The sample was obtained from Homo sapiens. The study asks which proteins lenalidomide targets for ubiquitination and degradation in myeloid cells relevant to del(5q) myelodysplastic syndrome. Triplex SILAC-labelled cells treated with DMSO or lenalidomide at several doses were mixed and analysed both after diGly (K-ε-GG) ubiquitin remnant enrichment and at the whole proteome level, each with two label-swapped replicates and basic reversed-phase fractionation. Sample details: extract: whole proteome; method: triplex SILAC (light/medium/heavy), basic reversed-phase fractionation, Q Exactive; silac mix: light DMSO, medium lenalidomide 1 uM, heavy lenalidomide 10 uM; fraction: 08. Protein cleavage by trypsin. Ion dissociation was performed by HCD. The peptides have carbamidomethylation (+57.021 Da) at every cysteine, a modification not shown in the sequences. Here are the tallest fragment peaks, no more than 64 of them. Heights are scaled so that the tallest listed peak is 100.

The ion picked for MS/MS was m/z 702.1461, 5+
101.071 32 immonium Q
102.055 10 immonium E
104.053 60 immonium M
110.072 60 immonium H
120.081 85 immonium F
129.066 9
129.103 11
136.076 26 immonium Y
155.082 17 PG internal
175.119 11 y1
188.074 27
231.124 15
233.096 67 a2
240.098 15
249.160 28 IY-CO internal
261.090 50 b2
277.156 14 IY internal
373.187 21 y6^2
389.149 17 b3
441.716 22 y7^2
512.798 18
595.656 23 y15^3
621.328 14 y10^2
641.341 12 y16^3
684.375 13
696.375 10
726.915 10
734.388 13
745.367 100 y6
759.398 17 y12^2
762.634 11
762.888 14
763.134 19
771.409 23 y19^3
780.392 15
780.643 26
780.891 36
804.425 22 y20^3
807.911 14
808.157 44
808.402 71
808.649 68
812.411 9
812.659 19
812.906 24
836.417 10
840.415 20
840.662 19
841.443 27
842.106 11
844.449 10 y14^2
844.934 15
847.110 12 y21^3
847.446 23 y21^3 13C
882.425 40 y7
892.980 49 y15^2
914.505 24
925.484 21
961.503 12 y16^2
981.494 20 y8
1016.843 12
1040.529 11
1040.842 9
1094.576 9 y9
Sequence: MEQANCSFQVFDKHPGIYLFLVHPNEMVR
Chance of being right: 0.99
Precursor mass error: +5.9 ppm; Matched intensity: 57%; Protein match: Probable helicase senataxin (SETX, Q7Z333); Organism: Homo sapiens; Observed mass: 3505.694 Da; Order not fixed by the main ion series: M1-E2, A4-F8, F11-K13, G16-I17, Y18-L19, P24-V28